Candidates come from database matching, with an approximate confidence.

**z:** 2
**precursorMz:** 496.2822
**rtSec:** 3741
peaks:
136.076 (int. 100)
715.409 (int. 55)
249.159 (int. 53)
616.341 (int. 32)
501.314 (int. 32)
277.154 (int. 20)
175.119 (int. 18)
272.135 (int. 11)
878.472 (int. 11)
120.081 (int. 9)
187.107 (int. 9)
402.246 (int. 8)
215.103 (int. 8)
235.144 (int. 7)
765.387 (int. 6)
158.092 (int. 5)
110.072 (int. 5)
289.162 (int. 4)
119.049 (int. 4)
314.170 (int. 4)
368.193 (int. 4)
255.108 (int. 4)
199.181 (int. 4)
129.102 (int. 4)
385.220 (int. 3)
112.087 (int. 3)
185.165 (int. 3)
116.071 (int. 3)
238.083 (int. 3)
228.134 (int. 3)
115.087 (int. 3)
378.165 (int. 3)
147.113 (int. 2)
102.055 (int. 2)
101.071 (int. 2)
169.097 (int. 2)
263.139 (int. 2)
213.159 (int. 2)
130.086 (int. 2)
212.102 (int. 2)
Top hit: LYVDVLNR (very high)
Calculated monoisotopic mass: 990.5498 Da
Mass error: +0.0 ppm
Backbone bonds with an ion: 7 of 7
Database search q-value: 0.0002
Protein match: Alpha-MPP (bma-mppa-1, A0A0K0IZK6)
Species: Brugia malayi
Measured neutral mass: 990.550 Da
Peaks accounted for: 112.09: imm. R-NH3; 136.08: imm. Y; 158.09: y1-NH3; 175.12: y1; 185.17: internal-VL-CO; 187.11: internal-VD-CO; 213.16: internal-VL; 215.10: internal-VD; 228.13: internal-LN; 235.14: internal-YV-CO; 249.16: a2; 263.14: internal-YV; 272.14: y2-NH3; 277.15: b2; 289.16: y2; 314.17: internal-VDV; 378.17: internal-YVD; 385.22: y3-NH3; 402.25: y3; 501.31: y4; 616.34: y5; 715.41: y6; 878.47: y7

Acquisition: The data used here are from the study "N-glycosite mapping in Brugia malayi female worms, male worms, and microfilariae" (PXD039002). Material from Brugia malayi was analysed. The protease used was trypsin. Acquisition details: instrument Q Exactive, fragmentation HCD.